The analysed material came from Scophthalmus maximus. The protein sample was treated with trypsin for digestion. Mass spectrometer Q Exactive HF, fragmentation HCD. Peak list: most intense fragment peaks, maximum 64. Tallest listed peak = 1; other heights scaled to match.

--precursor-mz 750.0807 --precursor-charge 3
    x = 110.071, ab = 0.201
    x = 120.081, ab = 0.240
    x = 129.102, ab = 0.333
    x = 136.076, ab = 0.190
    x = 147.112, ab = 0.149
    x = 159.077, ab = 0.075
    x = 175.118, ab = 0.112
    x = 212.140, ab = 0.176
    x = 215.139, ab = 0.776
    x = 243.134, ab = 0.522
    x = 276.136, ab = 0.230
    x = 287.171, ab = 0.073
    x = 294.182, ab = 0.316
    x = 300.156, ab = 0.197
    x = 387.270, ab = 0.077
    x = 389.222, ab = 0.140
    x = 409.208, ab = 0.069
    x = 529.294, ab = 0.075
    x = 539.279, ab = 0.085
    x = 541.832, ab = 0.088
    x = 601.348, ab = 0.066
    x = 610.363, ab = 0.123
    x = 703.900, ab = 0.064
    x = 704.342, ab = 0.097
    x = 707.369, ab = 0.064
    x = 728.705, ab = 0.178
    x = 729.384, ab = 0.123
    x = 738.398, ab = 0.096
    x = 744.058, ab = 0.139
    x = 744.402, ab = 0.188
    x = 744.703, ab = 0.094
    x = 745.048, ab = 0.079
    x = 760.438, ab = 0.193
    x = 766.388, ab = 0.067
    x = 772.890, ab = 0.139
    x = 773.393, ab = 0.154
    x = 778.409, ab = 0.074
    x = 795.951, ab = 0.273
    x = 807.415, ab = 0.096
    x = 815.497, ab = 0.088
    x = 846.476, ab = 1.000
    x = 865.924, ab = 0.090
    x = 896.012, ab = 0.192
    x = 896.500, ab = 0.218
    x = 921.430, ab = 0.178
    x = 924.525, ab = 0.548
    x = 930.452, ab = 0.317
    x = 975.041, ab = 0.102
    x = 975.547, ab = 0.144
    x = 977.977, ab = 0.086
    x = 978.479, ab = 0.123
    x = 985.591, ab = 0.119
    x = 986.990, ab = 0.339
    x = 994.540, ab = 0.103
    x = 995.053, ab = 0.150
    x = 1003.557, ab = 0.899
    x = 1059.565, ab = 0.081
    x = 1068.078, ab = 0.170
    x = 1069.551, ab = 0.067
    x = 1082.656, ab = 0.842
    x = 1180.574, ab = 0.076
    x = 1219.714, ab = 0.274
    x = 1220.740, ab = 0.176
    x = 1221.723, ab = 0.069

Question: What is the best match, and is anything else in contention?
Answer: LEGTGVTANSVHPGIVLTDVIR - 0.99

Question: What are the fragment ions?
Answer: 110.071 immonium H, 159.077 internal GT, 175.118 y1, 215.139 a2, 243.134 b2, 300.156 b3, 387.270 y3, 539.279 b6-H2O, 541.832 y10²⁺, 610.363 y11²⁺, 729.384 b8, 744.402 p-NH3³⁺, 760.438 y14²⁺, 795.951 y15²⁺, 815.497 y7, 846.476 y16²⁺, 896.012 y17²⁺, 924.525 y18²⁺, 930.452 b10, 975.041 y19²⁺, 975.547 y19²⁺ isotope, 994.540 y20-H2O²⁺, 1003.557 y20²⁺, 1059.565 y21-NH3²⁺, 1068.078 y21²⁺, 1082.656 y10, 1219.714 y11

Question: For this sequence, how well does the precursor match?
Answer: Against the calculated m/z of 750.0814, the error is -0.9 ppm.

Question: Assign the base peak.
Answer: The peak at m/z 846.476 belongs to y16²⁺, i.e. the last 16 residues (TANSVHPGIVLTDVIR), charge 2+.

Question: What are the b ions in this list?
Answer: b2, b3, b8 and b10.